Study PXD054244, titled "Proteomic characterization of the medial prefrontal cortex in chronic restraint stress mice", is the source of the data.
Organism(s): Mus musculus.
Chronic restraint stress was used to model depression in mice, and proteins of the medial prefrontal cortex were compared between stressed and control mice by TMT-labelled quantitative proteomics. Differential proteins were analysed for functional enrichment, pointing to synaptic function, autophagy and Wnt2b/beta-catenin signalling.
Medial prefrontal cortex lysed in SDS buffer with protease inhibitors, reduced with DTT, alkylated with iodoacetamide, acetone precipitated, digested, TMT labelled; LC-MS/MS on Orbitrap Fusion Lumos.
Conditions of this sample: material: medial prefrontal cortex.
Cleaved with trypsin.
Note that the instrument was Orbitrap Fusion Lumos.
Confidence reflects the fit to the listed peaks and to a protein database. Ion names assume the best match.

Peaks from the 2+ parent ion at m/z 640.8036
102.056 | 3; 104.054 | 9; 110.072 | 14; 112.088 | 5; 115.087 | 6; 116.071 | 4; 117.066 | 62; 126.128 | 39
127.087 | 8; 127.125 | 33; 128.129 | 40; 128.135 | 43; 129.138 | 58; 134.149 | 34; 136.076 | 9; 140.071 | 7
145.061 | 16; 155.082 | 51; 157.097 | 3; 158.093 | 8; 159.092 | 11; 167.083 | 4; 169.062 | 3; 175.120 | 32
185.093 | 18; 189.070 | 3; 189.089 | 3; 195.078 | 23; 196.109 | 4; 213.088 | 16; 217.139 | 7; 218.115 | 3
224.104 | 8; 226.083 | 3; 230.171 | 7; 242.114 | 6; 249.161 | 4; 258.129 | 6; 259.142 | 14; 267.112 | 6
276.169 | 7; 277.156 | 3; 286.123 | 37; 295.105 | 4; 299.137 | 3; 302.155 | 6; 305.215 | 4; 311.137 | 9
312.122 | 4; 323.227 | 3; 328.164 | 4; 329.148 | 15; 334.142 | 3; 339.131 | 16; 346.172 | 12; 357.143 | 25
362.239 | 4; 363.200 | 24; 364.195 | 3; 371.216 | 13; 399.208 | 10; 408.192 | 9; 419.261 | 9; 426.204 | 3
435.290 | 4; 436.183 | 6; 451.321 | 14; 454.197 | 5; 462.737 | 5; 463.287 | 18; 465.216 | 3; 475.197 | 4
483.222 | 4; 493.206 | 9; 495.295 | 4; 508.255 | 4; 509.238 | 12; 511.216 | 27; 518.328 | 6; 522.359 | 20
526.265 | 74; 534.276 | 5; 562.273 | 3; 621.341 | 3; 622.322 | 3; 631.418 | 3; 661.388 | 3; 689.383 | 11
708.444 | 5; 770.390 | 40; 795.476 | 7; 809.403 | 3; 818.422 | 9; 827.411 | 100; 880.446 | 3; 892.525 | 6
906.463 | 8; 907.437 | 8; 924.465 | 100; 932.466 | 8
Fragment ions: 175.12 = y1 +R; 276.17 = y2 +T; 363.20 = y3 +S; 526.27 = y4 +Y; 770.39 = y6 +MI; 827.41 = y7 +G; 924.47 = y8 +P; 462.74 = y8++; 213.09 = b2 +Q(-nh3)T; 357.14 = b4 +GS; 454.20 = b5 +P; 511.22 = b6 +G; 158.09 = y1-NH3; 259.14 = y2-NH3; 346.17 = y3-NH3; 508.26 = y4-H2O; 509.24 = y4-NH3; 621.34 = y5-H2O; 622.32 = y5-NH3; 809.40 = y7-H2O; 906.46 = y8-H2O; 907.44 = y8-NH3; 195.08 = b2-H2O; 339.13 = b4-H2O; 436.18 = b5-H2O; 493.21 = b6-H2O; 185.09 = a2; 242.11 = a3; 329.15 = a4; 426.20 = a5; 483.22 = a6; 117.07 = internal GS-CO; 127.09 = internal PG-CO; 145.06 = internal GS; 155.08 = internal PG; 189.07 = internal GM; 189.09 = internal ST; 249.16 = internal IY-CO; 277.16 = internal IY; 286.12 = internal PGM; 299.14 = internal GSPG; 302.16 = internal GMI; 399.21 = internal PGMI; 465.22 = internal GMIY; 562.27 = internal PGMIY; 104.05 = imm(M); 112.09 = imm(R-NH3); 136.08 = imm(Y)
Likeliest peptide: Q(-nh3)TGSPGMIYSTR, moderate
Precursor neutral mass: 1279.593 Da